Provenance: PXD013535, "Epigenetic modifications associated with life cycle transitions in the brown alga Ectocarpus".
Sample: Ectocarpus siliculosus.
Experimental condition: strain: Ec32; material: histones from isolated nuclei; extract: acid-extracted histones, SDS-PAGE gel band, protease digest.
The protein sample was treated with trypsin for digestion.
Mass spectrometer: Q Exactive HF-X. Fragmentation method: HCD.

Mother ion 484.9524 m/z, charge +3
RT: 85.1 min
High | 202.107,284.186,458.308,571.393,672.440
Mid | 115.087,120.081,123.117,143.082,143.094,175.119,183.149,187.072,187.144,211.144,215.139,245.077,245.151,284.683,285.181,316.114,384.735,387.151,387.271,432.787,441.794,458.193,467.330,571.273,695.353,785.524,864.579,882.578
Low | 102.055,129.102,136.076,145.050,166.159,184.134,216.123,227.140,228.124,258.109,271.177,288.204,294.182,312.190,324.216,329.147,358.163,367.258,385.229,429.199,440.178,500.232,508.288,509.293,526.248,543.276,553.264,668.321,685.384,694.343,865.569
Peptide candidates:
#1 AAADEIPLTLAVLR | 99%
Modified residues: none
Share of listed intensity explained: 58%
Bonds covered: 11 of 13
Protein: START domain-containing protein (Esi_0006_0149, D8LQJ8)
Residues: 218-231
Order not fixed by the main ion series: A3-D4
Peak annotations: 175.119 = y1, 288.204 = y2, 387.271 = y3, 458.308 = y4, 571.393 = y5, 672.440 = y6, 785.524 = y7, 882.578 = y8, 441.794 = y8++, 143.082 = b2, 329.147 = b4, 458.193 = b5, 571.273 = b6, 668.321 = b7, 271.177 = y2-NH3, 432.787 = y8-H2O++, 440.178 = b5-H2O, 553.264 = b6-H2O, 115.087 = a2, 543.276 = a6, 183.149 = int IP-CO, 187.072 = int AD, 187.144 = int LT-CO, 211.144 = int IP, 215.139 = int LT, 245.077 = int DE, 258.109 = int AAD, 294.182 = int PLT-H2O, 312.190 = int PLT, 316.114 = int ADE, 358.163 = int DEI, 387.151 = int AADE, 429.199 = int ADEI, 102.055 = imm E